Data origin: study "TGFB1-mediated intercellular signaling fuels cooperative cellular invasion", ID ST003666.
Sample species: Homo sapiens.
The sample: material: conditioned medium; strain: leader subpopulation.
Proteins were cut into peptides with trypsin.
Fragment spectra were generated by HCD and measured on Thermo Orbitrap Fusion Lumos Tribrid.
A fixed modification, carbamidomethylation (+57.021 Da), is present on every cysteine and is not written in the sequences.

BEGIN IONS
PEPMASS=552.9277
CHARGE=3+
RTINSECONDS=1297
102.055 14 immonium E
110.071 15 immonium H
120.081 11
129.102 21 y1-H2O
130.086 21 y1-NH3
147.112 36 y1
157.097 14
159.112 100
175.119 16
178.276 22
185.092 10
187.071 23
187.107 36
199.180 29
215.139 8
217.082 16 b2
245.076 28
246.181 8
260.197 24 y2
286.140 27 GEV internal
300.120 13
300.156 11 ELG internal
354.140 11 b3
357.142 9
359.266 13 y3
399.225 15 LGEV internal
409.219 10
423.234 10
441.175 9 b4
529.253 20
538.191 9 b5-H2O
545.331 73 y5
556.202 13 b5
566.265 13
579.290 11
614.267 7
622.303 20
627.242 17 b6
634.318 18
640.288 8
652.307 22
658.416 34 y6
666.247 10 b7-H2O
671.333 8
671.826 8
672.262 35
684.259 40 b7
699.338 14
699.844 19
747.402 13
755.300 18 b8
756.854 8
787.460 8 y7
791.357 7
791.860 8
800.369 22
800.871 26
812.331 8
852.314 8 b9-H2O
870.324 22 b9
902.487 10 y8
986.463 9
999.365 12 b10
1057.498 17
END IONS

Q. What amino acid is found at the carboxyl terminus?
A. K, that is, lysine.

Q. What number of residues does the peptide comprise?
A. Peptide length = 16 residues.

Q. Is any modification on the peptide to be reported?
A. None.

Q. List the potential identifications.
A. TDHSDAGADELGEVIK [near certain, 99%]